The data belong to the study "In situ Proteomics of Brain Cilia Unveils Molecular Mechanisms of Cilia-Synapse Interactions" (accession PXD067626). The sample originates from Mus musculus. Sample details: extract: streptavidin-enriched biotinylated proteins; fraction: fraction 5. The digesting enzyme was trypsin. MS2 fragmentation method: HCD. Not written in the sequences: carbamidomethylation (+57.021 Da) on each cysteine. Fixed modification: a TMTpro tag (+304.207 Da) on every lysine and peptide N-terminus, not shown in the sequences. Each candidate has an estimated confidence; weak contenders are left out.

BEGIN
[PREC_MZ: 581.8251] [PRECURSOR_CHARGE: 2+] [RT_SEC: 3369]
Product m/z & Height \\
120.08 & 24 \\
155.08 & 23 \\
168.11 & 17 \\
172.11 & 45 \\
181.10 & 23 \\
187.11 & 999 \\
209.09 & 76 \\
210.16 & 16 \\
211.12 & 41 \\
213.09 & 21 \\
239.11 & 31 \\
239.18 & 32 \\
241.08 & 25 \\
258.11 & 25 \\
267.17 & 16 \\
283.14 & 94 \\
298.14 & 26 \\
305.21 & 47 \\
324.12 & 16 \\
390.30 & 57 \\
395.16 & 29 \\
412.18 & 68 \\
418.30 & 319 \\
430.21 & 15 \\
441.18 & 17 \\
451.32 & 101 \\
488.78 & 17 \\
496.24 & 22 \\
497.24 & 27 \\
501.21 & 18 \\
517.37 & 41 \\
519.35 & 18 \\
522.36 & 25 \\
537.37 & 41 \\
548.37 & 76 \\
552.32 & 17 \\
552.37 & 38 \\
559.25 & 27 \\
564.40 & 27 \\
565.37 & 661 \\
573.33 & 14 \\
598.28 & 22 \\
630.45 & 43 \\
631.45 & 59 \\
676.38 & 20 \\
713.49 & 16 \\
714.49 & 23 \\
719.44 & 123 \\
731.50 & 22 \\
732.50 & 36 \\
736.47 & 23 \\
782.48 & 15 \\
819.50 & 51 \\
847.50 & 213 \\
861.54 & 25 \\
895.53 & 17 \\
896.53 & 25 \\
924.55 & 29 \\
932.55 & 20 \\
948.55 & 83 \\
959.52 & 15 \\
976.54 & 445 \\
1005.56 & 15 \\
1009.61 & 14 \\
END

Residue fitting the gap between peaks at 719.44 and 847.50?
For a gap of 128.06, the match is glutamine (Q), with residue mass 128.06.

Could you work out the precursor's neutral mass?
1161.636 Da; that is (m/z − 1.00728) times 2.

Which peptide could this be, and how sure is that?
IFPGQEPA - 0.95

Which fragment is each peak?
120.08 imm(F), 155.08 internal PG, 187.11 y2, 258.11 internal QE, 283.14 internal PGQ, 298.14 y3-H2O, 305.21 intact tag, 390.30 a1, 412.18 internal PGQE, 418.30 b1, 430.21 internal FPGQ, 537.37 a2, 565.37 b2, 598.28 y6, 719.44 b4, 819.50 a5, 847.50 b5, 948.55 a6, 959.52 b6-NH3, 976.54 b6

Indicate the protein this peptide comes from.
Ryanodine receptor 2 (Ryr2, E9Q401), residues 1432 to 1439.

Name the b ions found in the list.
b1, b2, b4, b5 and b6.